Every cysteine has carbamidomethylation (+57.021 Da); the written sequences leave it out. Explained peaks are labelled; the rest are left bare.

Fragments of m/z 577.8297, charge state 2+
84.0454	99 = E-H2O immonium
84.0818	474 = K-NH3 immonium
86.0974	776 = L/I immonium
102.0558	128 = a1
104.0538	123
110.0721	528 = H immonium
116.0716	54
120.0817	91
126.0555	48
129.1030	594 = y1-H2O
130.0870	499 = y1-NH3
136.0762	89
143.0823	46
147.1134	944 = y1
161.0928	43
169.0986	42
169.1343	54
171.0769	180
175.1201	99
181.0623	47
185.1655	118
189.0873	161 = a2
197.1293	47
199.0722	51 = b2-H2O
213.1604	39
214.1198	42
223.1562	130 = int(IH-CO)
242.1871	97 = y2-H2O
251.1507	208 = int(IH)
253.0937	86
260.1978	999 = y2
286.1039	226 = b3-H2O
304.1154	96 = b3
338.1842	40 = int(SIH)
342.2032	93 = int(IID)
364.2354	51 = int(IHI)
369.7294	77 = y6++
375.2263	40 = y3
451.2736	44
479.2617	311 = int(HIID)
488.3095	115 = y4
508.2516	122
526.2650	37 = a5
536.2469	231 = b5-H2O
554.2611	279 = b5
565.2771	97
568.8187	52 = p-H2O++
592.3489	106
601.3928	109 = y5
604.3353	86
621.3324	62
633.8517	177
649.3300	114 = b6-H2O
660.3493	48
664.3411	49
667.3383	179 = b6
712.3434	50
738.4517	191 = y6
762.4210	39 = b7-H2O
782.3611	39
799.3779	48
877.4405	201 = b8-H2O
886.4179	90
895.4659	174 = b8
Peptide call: ESSIHIIDIK [99%]
Chemical formula: C51H87N13O17
Calculated monoisotopic mass: 1153.6343 Da
Error: +9.1 ppm
Share of listed intensity explained: 79%
Protein match: Large ribosomal subunit protein eL20 (rpl18a, Q54MK8)
Protein positions: 117-126
Species: Dictyostelium discoideum

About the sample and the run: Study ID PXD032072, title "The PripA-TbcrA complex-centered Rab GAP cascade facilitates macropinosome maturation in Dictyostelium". This sample is of Dictyostelium discoideum origin. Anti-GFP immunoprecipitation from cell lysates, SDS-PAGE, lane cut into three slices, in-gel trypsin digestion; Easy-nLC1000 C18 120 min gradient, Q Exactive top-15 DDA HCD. Protease for the digest: trypsin. Mass spectrometer Q Exactive, fragmentation HCD.